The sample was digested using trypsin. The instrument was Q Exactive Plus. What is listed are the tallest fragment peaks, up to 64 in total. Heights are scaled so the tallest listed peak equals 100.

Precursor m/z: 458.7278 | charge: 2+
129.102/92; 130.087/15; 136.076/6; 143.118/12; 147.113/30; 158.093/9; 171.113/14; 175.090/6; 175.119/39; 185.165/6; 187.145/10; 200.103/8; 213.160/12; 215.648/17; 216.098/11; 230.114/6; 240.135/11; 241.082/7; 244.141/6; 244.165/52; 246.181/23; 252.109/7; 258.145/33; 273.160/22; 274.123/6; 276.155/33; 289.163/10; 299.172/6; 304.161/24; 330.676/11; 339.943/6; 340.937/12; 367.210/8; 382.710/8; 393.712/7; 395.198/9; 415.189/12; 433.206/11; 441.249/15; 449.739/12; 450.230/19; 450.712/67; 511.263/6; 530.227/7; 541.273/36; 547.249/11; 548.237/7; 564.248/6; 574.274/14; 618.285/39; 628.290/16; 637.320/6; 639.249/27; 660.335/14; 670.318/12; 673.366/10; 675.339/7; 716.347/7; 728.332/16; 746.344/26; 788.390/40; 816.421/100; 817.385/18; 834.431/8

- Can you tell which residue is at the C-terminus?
  Arginine, symbol R.

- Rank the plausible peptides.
  1. VAQAQDER	98%

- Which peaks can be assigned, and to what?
  175.119 [y1], 304.161 [y2], 547.249 [y4], 618.285 [y5], 746.344 [y6], 817.385 [y7], 171.113 [b2], 299.172 [b3], 158.093 [y1-NH3], 728.332 [y6-H2O], 143.118 [a2]

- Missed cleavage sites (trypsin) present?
  The peptide contains none.

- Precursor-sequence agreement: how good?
  Referenced to the computed m/z of 458.7278, the error is 0.0 ppm.

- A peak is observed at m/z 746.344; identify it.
  That's y6 at m/z 746.344, in other words the last 6 residues (QAQDER), charge 1+.